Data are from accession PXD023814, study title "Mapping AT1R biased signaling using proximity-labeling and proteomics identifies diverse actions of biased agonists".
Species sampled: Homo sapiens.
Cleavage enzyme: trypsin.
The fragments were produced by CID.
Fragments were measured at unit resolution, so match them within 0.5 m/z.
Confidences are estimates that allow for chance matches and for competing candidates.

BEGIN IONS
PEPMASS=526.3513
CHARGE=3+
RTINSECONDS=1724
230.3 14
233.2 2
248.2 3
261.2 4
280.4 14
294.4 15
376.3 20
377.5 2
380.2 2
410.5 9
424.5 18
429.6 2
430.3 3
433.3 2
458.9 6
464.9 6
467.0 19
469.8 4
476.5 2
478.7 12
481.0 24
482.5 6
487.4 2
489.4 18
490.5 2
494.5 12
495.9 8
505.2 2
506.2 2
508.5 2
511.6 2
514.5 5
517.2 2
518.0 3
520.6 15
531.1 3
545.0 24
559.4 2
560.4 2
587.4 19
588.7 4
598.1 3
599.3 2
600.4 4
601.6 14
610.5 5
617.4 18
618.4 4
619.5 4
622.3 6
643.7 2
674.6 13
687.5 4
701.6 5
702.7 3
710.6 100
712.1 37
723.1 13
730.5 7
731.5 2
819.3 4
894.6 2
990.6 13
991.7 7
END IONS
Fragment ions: y1 +K[+229.1629] (376.3) | y2 +L (489.4) | y3 +Q (617.4) | y4 +I (730.5) | y6 +PY (990.6) | y6^2 (495.9) | b1 +[+229.1629]-K[+229.1629] (587.4) | b1^2 (294.4) | b3^2 +PY (424.5) | b4^2 +I (481.0) | b5^2 +Q (545.0) | b6^2 +L (601.6) | y3-17 (600.4) | a1 (559.4) | prec-18^3 (520.6) | y1 isotope (377.5) | y2 isotope (490.5) | y3 isotope (618.4) | y4 isotope (731.5) | y6 isotope (991.7)
Putative IDs:
1. [+229.1629]-K[+229.1629]PYIQLK[+229.1629] [98%]
Formula: C67[13C]12H132N13[15N]3O16
Cleavages seen: 5 of 6
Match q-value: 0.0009
Protein's organism: Homo sapiens